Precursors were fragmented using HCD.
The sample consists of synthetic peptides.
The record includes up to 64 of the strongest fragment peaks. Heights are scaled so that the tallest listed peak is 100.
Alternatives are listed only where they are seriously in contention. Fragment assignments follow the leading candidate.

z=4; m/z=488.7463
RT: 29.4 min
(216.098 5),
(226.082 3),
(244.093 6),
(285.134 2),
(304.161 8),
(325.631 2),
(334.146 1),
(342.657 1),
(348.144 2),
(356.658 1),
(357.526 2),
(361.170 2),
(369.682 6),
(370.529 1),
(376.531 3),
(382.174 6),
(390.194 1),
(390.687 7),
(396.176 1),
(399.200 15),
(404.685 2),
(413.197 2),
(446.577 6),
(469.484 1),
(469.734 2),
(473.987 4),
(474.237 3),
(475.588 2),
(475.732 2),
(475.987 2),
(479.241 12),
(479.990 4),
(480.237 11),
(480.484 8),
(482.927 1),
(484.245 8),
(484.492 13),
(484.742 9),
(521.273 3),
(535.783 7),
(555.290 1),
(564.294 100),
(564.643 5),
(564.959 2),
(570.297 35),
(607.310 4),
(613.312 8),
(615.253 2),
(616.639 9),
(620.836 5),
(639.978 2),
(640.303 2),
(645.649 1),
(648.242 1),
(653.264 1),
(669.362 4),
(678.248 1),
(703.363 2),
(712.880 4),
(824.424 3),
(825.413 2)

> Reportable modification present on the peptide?
No.

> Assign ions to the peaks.
304.161 = y2 +ER; 479.241 = y8²⁺; 535.783 = y9²⁺ +L; 357.526 = y9³⁺; 564.294 = y10²⁺ +G; 376.531 = y10³⁺; 620.836 = y11²⁺ +I; 669.362 = y12²⁺ +P; 446.577 = y12³⁺; 712.880 = y13²⁺ +S; 475.588 = y13³⁺; 521.273 = y14³⁺ +H; 570.297 = y15³⁺ +F; 613.312 = y16³⁺ +E; 244.093 = b2 +NE; 615.253 = b5 +FHS; 356.658 = b6²⁺ +P; 413.197 = b7²⁺ +I; 555.290 = y10-H2O²⁺; 226.082 = b2-H2O; 348.144 = b6-NH3²⁺; 404.685 = b7-NH3²⁺; 216.098 = a2; 484.245 = precursor-H2O⁴⁺; 484.492 = precursor-NH3⁴⁺; 285.134 = int FH; 484.742 = precursor-NH3⁴⁺ isotope

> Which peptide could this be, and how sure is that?
NEFHSPIGLTRPSPDER (confidence 99%)

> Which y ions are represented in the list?
y2, y8, y9, y10, y11, y12, y13, y14, y15 and y16.

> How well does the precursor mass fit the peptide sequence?
m/z (calc) = 488.7460; error = +0.7 ppm.

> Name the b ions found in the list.
b2, b5, b6 and b7.

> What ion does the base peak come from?
m/z 564.294 is labelled y10²⁺, which refers to the last 10 residues (GLTRPSPDER), charge 2+.